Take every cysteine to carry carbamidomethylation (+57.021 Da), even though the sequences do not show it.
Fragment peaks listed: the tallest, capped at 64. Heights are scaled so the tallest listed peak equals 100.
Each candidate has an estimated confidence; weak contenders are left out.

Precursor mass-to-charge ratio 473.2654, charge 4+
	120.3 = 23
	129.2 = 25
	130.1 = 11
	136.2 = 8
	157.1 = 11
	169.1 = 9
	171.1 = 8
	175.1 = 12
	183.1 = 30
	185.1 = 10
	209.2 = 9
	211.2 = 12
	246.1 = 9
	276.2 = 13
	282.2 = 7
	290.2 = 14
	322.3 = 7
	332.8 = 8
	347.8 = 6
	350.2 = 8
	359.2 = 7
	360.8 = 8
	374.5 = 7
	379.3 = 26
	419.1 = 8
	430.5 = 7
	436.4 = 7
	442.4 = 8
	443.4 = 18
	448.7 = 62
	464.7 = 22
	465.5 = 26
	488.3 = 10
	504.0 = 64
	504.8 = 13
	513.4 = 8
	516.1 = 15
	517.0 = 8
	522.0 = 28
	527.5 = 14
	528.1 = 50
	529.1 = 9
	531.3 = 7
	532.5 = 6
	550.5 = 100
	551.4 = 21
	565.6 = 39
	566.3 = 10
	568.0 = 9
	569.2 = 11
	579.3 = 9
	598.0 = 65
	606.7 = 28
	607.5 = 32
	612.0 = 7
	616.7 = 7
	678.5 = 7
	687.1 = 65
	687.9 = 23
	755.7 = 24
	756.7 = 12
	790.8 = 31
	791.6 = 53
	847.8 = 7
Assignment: VPIAHCLGLGDRLEIAR
Est. probability: 99%
PTMs: only the fixed ones
Formula: C82H140N26O23S
Share of listed intensity explained: 50%
Backbone bonds with an ion: 13 of 16
Identified fragments:
	120.3 = 23 <n/a>
	129.2 = 25 <n/a>
	130.1 = 11 <n/a>
	136.2 = 8 <n/a>
	157.1 = 11 <y1-H2O>
	169.1 = 9 <a2>
	171.1 = 8 <n/a>
	175.1 = 12 <y1>
	183.1 = 30 <n/a>
	185.1 = 10 <n/a>
	209.2 = 9 <n/a>
	211.2 = 12 <n/a>
	246.1 = 9 <y2>
	276.2 = 13 <n/a>
	282.2 = 7 <a3>
	290.2 = 14 <n/a>
	322.3 = 7 <n/a>
	332.8 = 8 <n/a>
	347.8 = 6 <n/a>
	350.2 = 8 <n/a>
	359.2 = 7 <y3>
	360.8 = 8 <n/a>
	374.5 = 7 <n/a>
	379.3 = 26 <y6^2>
	419.1 = 8 <n/a>
	430.5 = 7 <n/a>
	436.4 = 7 <n/a>
	442.4 = 8 <n/a>
	443.4 = 18 <n/a>
	448.7 = 62 <n/a>
	464.7 = 22 <n/a>
	465.5 = 26 <y8^2>
	488.3 = 10 <y4>
	504.0 = 64 <y13^3>
	504.8 = 13 <n/a>
	513.4 = 8 <n/a>
	516.1 = 15 <n/a>
	517.0 = 8 <n/a>
	522.0 = 28 <y9^2>
	527.5 = 14 <n/a>
	528.1 = 50 <y14^3>
	529.1 = 9 <n/a>
	531.3 = 7 <n/a>
	532.5 = 6 <n/a>
	550.5 = 100 <y10^2>
	551.4 = 21 <n/a>
	565.6 = 39 <y15^3>
	566.3 = 10 <n/a>
	568.0 = 9 <n/a>
	569.2 = 11 <n/a>
	579.3 = 9 <n/a>
	598.0 = 65 <y16^3 or y11-H2O^2>
	606.7 = 28 <y11^2>
	607.5 = 32 <n/a>
	612.0 = 7 <n/a>
	616.7 = 7 <n/a>
	678.5 = 7 <n/a>
	687.1 = 65 <y12^2>
	687.9 = 23 <n/a>
	755.7 = 24 <y13^2>
	756.7 = 12 <n/a>
	790.8 = 31 <y14^2>
	791.6 = 53 <n/a>
	847.8 = 7 <y15^2>

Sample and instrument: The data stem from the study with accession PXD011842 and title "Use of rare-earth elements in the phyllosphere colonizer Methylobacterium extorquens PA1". The sample was prepared from Methylorubrum extorquens PA1. Experimental condition: strain: PA1; material: bacterial cells; setting: in planta (Arabidopsis thaliana phyllosphere). enzyme=trypsin. These are HCD spectra acquired on Orbitrap Fusion. Fragment tolerance: 0.5 m/z.